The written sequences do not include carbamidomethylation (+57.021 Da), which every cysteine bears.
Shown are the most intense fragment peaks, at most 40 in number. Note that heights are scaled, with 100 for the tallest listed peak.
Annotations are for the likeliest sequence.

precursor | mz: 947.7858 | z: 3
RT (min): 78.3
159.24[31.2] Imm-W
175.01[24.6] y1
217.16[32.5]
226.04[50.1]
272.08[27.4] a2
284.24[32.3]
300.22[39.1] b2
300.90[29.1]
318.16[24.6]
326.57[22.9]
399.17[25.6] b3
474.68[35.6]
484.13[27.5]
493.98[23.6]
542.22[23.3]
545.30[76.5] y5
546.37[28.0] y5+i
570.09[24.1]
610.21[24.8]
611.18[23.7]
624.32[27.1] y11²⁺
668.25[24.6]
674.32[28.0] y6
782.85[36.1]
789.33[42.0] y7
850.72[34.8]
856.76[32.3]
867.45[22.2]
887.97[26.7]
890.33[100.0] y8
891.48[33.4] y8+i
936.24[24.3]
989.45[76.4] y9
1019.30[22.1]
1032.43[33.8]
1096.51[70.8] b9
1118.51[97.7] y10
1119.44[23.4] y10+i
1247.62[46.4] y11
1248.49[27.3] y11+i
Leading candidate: WLVEPQIDDPNSSLEEVTDEAEAVR 99%
Formula: C122H189N31O47
Precursor mass error: +0.1 ppm
Neutral mass: 2840.336 Da

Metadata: Enzymatic digestion was performed using trypsin. Fragmented using HCD. Fragment m/z values are accurate only to about 0.5.